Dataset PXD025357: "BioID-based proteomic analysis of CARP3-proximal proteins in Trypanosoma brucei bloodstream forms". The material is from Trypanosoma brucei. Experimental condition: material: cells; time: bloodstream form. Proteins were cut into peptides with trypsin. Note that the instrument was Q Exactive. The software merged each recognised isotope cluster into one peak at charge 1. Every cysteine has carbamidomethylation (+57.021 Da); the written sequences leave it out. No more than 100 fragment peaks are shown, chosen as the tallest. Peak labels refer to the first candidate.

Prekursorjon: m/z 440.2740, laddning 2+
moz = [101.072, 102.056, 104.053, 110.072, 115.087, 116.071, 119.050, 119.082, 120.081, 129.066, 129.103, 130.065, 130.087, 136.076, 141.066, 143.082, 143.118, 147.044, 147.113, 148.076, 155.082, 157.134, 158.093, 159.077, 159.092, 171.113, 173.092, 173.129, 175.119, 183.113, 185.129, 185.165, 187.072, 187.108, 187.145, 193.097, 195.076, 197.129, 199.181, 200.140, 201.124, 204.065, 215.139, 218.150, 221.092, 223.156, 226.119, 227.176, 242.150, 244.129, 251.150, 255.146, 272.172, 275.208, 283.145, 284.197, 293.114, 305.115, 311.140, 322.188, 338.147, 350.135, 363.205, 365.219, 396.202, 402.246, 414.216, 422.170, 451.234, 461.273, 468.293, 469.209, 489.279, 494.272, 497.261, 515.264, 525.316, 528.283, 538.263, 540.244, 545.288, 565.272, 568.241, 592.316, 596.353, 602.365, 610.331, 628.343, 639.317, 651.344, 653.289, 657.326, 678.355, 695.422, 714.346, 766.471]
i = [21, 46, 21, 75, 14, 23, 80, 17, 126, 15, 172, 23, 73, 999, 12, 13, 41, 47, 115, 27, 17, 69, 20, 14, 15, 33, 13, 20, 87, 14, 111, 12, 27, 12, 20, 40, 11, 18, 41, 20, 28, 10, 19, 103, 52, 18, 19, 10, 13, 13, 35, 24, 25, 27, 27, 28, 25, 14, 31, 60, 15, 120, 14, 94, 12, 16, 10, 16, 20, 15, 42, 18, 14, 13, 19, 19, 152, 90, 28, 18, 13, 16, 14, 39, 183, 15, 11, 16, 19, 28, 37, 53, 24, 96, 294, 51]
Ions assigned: a2 at 157.134; y1-NH3 at 158.093; y1 at 175.119; b2 at 185.129; y2-NH3 at 255.146; y2 at 272.172; b3 at 284.197; y4 at 468.293; y5 at 525.316; y6 at 596.353; y7 at 695.422
Rank 1: IAVAGPVPR [0.99]
Mods: none
Molecular formula: C40H70N12O10
Observed mass: 878.533 Da
Order taken from the database: I1-A2, P6-V7